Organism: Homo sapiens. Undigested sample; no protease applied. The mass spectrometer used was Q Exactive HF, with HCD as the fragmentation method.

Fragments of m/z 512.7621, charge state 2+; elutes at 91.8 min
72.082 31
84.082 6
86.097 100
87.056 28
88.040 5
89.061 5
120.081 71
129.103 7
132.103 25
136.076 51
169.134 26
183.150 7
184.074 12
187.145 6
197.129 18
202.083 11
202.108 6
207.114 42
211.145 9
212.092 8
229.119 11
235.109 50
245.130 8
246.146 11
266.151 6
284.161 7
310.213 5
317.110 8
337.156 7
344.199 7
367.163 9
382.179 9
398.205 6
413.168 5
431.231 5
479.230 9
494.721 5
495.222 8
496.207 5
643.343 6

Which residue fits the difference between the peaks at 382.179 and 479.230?
It works out to 97.051, which fits proline (P) (residue mass 97.053).

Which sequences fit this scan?
YAFPVSNNL
Match confidence: 99%

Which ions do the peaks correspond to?
132.103 → y(1)
246.146 → y(2)
643.343 → y(6)
235.109 → b(2)
382.179 → b(3)
479.230 → b(4)
229.119 → y(2)-NH3
207.114 → a(2)
169.134 → int(PV-CO)
184.074 → int(SN-H2O)
197.129 → int(PV)
202.083 → int(SN)
245.130 → int(FP)
266.151 → int(PVS-H2O)
284.161 → int(PVS)
344.199 → int(FPV)
398.205 → int(PVSN)
431.231 → int(FPVS)
72.082 → immonium V
86.097 → immonium L/I
87.056 → immonium N
120.081 → immonium F
136.076 → immonium Y